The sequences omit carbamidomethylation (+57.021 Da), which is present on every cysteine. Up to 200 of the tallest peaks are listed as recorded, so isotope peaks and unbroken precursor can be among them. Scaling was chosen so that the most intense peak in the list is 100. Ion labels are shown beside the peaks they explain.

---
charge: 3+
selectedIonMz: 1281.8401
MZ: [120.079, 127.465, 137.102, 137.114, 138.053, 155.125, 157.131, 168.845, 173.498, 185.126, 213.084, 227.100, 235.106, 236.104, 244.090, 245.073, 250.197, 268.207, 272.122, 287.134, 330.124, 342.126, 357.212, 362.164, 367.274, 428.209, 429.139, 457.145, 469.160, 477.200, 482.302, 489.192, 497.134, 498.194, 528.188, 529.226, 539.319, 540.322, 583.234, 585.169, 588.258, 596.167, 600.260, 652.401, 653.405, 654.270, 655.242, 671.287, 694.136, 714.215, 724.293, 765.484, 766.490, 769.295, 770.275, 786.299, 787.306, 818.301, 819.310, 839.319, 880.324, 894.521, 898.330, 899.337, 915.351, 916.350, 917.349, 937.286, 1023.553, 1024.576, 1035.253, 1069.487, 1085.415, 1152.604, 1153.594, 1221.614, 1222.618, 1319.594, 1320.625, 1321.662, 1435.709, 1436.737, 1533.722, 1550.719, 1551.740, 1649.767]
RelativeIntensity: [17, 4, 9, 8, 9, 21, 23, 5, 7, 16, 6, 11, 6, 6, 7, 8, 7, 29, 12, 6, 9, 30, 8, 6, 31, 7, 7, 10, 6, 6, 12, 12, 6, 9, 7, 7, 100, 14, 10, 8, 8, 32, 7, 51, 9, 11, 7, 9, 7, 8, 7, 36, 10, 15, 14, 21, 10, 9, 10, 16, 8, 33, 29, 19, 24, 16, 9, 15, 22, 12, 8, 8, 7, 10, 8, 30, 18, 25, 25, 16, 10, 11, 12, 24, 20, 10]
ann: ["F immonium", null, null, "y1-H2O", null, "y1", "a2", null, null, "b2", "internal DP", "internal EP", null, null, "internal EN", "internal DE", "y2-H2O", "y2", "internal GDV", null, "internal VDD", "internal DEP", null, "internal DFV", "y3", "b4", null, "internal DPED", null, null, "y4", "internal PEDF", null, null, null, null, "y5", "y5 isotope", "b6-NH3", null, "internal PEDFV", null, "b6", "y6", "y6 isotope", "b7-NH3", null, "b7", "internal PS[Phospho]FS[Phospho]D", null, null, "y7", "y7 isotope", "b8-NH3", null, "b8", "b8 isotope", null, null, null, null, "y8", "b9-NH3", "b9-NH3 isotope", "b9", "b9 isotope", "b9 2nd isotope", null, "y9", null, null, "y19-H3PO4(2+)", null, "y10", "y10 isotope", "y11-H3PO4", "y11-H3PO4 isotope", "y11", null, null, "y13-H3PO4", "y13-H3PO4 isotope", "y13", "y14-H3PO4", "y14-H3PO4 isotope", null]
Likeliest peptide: ALENGDADEPS[Phospho]FS[Phospho]DPEDFVDDVS[Phospho]EEELLGDVLK[Label:13C(6)15N(2)] (prob. 99%)
Chemical formula: C148[13C]6H234N33[15N]2O73P3
Precursor mass error: -1.2 ppm
Protein's organism: Homo sapiens
Precursor neutral mass: 3842.498 Da
Order not fixed by the main ion series: A1-L2, E3-N4, G5-D6, P10-D20, D21-V22

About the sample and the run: Taxon: Homo sapiens. The measurements were made on Orbitrap Fusion.